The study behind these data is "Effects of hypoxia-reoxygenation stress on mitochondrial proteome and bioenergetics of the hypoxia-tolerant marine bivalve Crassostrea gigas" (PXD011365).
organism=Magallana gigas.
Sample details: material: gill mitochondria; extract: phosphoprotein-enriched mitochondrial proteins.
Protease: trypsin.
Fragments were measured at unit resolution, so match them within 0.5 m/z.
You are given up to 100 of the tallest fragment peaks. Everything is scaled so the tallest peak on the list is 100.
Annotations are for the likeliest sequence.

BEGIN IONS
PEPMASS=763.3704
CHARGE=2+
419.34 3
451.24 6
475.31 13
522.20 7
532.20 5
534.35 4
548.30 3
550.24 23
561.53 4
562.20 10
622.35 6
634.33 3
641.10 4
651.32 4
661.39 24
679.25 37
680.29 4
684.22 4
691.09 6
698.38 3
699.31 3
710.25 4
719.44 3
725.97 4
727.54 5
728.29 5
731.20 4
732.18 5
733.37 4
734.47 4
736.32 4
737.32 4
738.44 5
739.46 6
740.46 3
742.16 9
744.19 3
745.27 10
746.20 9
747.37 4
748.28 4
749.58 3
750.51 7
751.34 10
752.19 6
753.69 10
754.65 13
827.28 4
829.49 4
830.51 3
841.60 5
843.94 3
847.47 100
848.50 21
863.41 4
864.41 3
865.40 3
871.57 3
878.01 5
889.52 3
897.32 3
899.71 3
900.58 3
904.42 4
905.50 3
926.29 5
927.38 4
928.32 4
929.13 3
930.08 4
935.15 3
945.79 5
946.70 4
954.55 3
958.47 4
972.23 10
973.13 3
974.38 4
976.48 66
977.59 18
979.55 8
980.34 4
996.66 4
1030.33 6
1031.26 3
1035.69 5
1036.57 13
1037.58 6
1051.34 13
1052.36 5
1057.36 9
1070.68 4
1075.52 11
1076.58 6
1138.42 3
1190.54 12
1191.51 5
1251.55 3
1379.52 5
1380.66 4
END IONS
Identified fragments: 475.31 y4, 622.35 y5, 847.47 y7, 976.48 y8, 1075.52 y9, 1190.54 y10, 451.24 b4, 550.24 b5, 679.25 b6, 904.42 b8, 1051.34 b9, 1138.42 b10, 1251.55 b11, 1379.52 b12, 829.49 y7-H2O, 958.47 y8-H2O, 532.20 b5-H2O, 522.20 a5, 661.39 y11++ or b6-H2O, 754.65 prec-H2O++, 680.29 b6 iso1, 848.50 y7 iso1, 905.50 b8 iso1, 977.59 y8 iso1, 1052.36 b9 iso1, 1076.58 y9 iso1, 1191.51 y10 iso1, 1380.66 b12 iso1
Peptide: GFMDVEPQFSLQK (99%)
Modified residues: none; Formula: C69H104N16O21S; Matched intensity: 55%; Order not shown by the fragments: G1-M3, P7-Q8